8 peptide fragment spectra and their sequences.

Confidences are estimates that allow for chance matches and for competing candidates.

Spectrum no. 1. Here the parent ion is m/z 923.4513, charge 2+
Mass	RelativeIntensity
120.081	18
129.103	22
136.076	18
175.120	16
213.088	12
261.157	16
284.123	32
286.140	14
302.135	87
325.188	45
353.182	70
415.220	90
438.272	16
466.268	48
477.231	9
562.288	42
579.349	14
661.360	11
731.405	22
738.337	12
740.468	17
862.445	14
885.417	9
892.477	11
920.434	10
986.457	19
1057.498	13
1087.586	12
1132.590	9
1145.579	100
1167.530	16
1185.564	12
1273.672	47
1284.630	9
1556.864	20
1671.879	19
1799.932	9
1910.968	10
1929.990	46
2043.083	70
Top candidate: [Acetyl]-STALFVQATFFNTDNK (99%)
Mods: acetylation on the N-terminus | Formula: C84H124N20O27 | Calculated mass: 1844.8945 Da | Order not shown by the fragments: S1-A3, F11-N12, T13-D14, N15-K16
Ion assignments:
415.22 → b4
302.14 → b3
562.29 → b5
284.12 → b3-H2O
129.10 → y1-H2O
986.46 → y8
120.08 → imm F
1167.53 → y10-H2O
261.16 → y2
1057.50 → y9
738.34 → y6
213.09 → b2-H2O
1185.56 → y10
661.36 → b6
1284.63 → y11
477.23 → y4
885.42 → y7

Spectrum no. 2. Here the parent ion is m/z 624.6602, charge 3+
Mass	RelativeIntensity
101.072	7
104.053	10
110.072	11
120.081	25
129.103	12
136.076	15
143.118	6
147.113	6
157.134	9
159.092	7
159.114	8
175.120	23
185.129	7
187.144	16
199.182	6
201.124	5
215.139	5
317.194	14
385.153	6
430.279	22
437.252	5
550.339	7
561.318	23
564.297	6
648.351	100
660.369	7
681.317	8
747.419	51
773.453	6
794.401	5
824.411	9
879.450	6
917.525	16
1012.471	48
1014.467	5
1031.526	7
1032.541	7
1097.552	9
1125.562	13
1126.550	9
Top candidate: SVLHLGC[Carbamidomethyl]GMGLVSMIAAR (99%)
Mods: carbamidomethylation on C7 | Formula: C79H138N24O22S3 | Calculated mass: 1870.9580 Da | Order not shown by the fragments: S1-H4, G6-G8
Ion assignments:
648.35 → y6
747.42 → y7
1012.47 → b10
561.32 → y5
175.12 → y1
430.28 → y4
917.53 → y9
317.19 → y3
1125.56 → b11
110.07 → imm H
104.05 → imm M
157.13 → internal-IA-CO
824.41 → b8
159.11 → a2
185.13 → internal-IA
550.34 → b5
437.25 → b4

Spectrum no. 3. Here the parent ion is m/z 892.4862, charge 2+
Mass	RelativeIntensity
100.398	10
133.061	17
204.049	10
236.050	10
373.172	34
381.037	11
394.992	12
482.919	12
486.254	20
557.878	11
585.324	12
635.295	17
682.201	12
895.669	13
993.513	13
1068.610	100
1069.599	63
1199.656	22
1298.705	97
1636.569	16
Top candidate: DLSGIVMPALVDVVEAR (90%)
Mods: none | Formula: C78H134N20O25S | Calculated mass: 1782.9550 Da | Order not shown by the fragments: D1-G4, P8-R17
Ion assignments:
1068.61 → y10
1298.71 → y12
373.17 → b4
1199.66 → y11
486.25 → b5
585.32 → b6

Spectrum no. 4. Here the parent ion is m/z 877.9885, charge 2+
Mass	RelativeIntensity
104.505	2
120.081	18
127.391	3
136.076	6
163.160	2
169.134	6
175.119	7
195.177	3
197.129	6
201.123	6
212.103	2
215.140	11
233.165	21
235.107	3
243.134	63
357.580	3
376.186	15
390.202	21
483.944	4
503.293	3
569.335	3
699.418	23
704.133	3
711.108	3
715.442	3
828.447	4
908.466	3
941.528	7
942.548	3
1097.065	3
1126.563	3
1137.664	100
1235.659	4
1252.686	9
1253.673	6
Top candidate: LEFIDPVLEPVQLSR (99%)
Mods: none | Formula: C81H131N19O24 | Calculated mass: 1753.9614 Da | Order not shown by the fragments: L1-E2, P6-V7, P10-V11, Q12-S14
Ion assignments:
1137.66 → y10
243.13 → b2
699.42 → y6
390.20 → b3
120.08 → imm F
376.19 → internal-FID
215.14 → a2
1252.69 → b11
941.53 → y8
175.12 → y1
201.12 → internal-LS
197.13 → internal-PV
169.13 → internal-PV-CO
828.45 → y7
1235.66 → y11-NH3
569.34 → y10^2+
503.29 → b4

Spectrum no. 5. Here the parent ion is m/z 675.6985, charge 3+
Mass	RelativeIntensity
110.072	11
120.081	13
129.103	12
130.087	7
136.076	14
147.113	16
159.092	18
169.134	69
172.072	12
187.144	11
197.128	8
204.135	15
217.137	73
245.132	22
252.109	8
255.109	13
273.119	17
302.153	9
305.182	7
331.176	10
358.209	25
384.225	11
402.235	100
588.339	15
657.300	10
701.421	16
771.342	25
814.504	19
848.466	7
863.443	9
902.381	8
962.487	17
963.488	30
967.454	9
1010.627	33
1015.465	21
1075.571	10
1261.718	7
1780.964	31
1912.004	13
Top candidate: IMGYVEAHNPVILSVPTGK (99%)
Mods: none | Formula: C92H149N23O26S | Calculated mass: 2024.0765 Da | Order not shown by the fragments: Y4-A7, H8-N9, P10-V11, S14-V15
Ion assignments:
402.24 → y4
217.14 → a2
169.13 → internal-PV-CO
1010.63 → y10
1780.96 → y17
245.13 → b2
1015.47 → b9
814.50 → y8
147.11 → y1
701.42 → y7
588.34 → y6
204.14 → y2
136.08 → imm Y
1912.00 → y18
129.10 → y1-H2O
110.07 → imm H
384.23 → y4-H2O
302.15 → b3
252.11 → internal-HN
197.13 → internal-PV
1261.72 → y12
130.09 → y1-NH3
305.18 → y3

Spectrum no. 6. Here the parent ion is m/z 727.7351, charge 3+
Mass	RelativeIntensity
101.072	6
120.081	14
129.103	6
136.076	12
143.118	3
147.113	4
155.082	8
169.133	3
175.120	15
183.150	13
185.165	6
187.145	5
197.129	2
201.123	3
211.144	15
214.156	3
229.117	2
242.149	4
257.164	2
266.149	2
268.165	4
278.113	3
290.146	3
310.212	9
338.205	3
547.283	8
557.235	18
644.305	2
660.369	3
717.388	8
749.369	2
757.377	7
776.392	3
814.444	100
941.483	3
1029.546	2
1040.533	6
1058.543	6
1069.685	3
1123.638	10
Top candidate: VGDGFLSVPSVPIVPGLAVSDR (90%)
Mods: none | Formula: C99H161N25O30 | Calculated mass: 2180.1841 Da | Order not shown by the fragments: V1-V11, P12-V14, A18-S20
Ion assignments:
814.44 → y8
211.14 → internal-PI
175.12 → y1
120.08 → imm F
183.15 → internal-PI-CO
1123.64 → y11
310.21 → internal-VPI
547.28 → y5
717.39 → y7
155.08 → internal-PG
757.38 → b8-H2O
1058.54 → b11
1040.53 → b11-H2O
129.10 → a2
268.17 → internal-PGL
242.15 → internal-GLA
660.37 → y6
201.12 → internal-LS
169.13 → internal-VP-CO
290.15 → y2
941.48 → b10-H2O
197.13 → internal-VP

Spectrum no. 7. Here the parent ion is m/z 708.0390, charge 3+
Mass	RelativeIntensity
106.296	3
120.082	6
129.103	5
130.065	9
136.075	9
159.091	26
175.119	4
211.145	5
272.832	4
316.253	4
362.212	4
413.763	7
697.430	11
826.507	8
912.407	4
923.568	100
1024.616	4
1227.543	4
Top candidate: AAGPSGDWGLWTPPVQILTR (90%)
Mods: none | Formula: C98H148N26O27 | Calculated mass: 2121.1007 Da | Order not shown by the fragments: A1-L10, P14-T19
Ion assignments:
923.57 → y8
159.09 → imm W
826.51 → y7
413.76 → y7^2+
1024.62 → y9
912.41 → b10
175.12 → y1

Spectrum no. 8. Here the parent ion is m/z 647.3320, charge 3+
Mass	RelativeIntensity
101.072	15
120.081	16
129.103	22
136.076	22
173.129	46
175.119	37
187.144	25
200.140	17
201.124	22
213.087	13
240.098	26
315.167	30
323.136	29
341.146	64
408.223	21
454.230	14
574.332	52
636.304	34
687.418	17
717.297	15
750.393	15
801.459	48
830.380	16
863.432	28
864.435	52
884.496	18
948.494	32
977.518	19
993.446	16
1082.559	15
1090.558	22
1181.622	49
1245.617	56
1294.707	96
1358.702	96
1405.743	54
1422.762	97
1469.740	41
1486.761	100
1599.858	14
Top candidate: [Gln->pyro-Glu]-QQTLQLYM[Oxidation]NQPAPPRR (90%)
Mods: cyclisation to pyroglutamate on the N-terminus and oxidation on M8 | Formula: C84H134N26O25S | Calculated mass: 1938.9734 Da | Order not shown by the fragments: Q1-Q2, M8-R15
Ion assignments:
1486.76 → y12
1422.76 → y12-CH4SO
1358.70 → y11
1294.71 → y11-CH4SO
341.15 → b3
1245.62 → y10
1181.62 → y10-CH4SO
1469.74 → y12-NH3
175.12 → y1
323.14 → b3-H2O
240.10 → b2
136.08 → imm Y
101.07 → imm Q
1082.56 → y9
454.23 → b4
1599.86 → y13

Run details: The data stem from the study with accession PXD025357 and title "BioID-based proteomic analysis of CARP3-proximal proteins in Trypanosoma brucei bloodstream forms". Taxon: Trypanosoma brucei. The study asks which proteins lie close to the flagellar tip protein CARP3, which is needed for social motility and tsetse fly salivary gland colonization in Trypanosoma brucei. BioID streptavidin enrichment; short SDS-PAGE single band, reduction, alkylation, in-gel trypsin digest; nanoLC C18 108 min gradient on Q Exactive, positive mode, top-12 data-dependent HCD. Protease for the digest: trypsin. Instrument used: Q Exactive. Fragment peaks have been charge-reduced to 1+ wherever their charge could be determined.